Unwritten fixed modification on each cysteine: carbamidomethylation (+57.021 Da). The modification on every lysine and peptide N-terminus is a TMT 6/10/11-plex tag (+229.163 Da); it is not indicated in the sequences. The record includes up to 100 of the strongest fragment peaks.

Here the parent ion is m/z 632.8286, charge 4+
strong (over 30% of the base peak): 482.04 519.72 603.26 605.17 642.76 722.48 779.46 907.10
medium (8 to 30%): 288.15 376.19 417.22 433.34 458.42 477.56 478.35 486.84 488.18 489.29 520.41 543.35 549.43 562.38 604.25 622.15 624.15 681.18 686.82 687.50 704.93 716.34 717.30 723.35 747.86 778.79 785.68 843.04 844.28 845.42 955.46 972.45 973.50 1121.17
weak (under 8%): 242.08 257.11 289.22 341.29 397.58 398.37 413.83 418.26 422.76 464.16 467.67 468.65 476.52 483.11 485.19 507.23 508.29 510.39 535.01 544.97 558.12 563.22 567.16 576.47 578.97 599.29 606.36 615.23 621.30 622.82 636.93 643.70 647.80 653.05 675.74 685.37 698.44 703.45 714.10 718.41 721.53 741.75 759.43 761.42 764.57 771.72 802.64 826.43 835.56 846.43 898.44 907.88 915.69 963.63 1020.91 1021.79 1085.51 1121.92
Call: HQADIASYQEAIQQLDAELR - 99%
Mods: only the fixed ones
Elemental formula: C106[13C]4H175N30[15N]O37
Calculated monoisotopic mass: 2527.2870 Da
Mass error: -0.7 ppm
Bonds covered: 11 of 19
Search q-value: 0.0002
Source protein: Neurofilament heavy polypeptide (NEFH, P12036)
Residues: 353-372
Organism: Homo sapiens
Neutral mass: 2527.285 Da
Stretches of unproven order: H1-D4, I5-A6, S7-E10, L19-R20
Peaks accounted for:
| m/z | ion |
|---|---|
| 288.15 | y_2 |
| 417.22 | y_3 |
| 488.18 | y_4 |
| 603.26 | y_5 |
| 716.34 | y_6 |
| 844.28 | y_7 |
| 972.45 | y_8 |
| 486.84 | y_8 2+ |
| 1085.51 | y_9 |
| 543.35 | y_9 2+ |
| 578.97 | y_10 2+ |
| 681.18 | b_4 |
| 433.34 | b_6 2+ |
| 686.82 | b_10 2+ |
| 722.48 | b_11 2+ |
| 778.79 | b_12 2+ |
| 843.04 | b_13 2+ |
| 907.10 | b_14 2+ |
| 1121.17 | b_18 2+ |
| 826.43 | y_7-H2O |
| 955.46 | y_8-NH3 |
| 418.26 | y_3 M+1 |
| 604.25 | y_5 M+1 |
| 717.30 | y_6 M+1 |
| 845.42 | y_7 M+1 |
| 973.50 | y_8 M+1 |

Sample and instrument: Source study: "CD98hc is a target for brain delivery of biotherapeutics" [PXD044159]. The sample was sourced from Homo sapiens. The protease here was trypsin. The fragmentation method was CID, and the measurements were made on Orbitrap Fusion. Fragments were measured at unit resolution, so match them within 0.5 m/z.